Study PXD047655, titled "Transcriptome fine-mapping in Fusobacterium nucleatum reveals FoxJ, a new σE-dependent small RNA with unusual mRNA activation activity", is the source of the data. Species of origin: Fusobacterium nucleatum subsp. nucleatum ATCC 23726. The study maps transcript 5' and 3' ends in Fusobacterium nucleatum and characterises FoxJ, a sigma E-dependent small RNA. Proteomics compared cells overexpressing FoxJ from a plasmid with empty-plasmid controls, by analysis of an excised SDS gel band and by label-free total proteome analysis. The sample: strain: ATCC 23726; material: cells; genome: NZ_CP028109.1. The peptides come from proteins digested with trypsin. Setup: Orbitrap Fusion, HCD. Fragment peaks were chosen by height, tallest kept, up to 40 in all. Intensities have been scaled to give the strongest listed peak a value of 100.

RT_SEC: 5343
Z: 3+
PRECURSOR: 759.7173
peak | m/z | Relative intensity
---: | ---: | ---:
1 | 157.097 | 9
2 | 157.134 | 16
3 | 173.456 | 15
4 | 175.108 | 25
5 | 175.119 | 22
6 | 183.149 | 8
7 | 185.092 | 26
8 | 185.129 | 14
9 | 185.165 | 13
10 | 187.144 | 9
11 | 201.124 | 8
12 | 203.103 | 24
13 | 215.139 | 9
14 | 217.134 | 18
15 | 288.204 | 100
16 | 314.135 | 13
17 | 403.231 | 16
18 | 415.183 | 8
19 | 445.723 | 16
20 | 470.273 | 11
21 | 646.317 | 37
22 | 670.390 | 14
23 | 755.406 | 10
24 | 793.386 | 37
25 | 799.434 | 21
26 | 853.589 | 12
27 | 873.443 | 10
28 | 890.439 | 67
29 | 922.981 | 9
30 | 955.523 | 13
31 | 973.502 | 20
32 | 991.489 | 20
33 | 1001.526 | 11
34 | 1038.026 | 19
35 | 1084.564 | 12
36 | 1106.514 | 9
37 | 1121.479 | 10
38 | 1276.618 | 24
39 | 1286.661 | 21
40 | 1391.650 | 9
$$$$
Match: TTETVVRVN(deam)GLDTPFGADDIR (0.98)
Chemical formula: C97H157N27O36
Calculated monoisotopic mass: 2276.1285 Da
Explained intensity: 74%
Protein's organism: Fusobacterium nucleatum
Observed mass: 2276.130 Da
Peaks accounted for:
a2	175.108
y1	175.119
b2-18	185.092
internal-TV	201.124
b2	203.103
y2	288.204
b3-18	314.135
y3	403.231
b4-18	415.183
y8(2+)	445.723
internal-VRVN(deam)	470.273
y6	646.317
y7	793.386
y16(2+)	873.443
y8	890.439
y17(2+)	922.981
y18(2+)	973.502
y9	991.489
b9	1001.526
y19(2+)	1038.026
y10	1106.514
y12	1276.618
b12	1286.661
y13	1391.650